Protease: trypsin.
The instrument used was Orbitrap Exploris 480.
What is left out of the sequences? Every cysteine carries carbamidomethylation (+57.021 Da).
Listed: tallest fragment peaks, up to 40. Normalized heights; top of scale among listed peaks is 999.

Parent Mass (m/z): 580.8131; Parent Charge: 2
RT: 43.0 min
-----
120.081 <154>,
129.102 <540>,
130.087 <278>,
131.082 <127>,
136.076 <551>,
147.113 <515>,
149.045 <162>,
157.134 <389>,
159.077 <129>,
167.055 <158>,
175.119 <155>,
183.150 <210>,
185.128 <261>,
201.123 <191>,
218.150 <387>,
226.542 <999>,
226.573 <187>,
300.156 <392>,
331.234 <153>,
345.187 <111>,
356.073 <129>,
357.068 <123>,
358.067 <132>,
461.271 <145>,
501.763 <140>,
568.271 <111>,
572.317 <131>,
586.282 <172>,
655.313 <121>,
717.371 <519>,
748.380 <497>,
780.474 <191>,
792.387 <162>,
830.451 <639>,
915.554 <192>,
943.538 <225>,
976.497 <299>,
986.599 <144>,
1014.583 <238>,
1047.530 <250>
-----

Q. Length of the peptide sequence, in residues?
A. Its length is 11 residues.

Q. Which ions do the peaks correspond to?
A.
147.113,y1 +K
461.271,y4 +LNS
748.380,y7 +SAE
976.497,y9 +DI
1047.530,y10 +A
185.128,b2 +IA
300.156,b3 +D
129.102,y1-18
130.087,y1-17
157.134,a2

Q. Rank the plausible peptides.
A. IADISAELNSK
Reliability: 0.99
Could also be: none

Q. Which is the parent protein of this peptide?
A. Nucleoporin (DAEQUDRAFT_767725, A0A165NB77, Daedalea quercina), residues 1943 to 1953; number of other genes with the same peptide: 1.

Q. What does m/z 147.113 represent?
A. The peak at m/z 147.113 is y1: the last residue (K), charge 1+.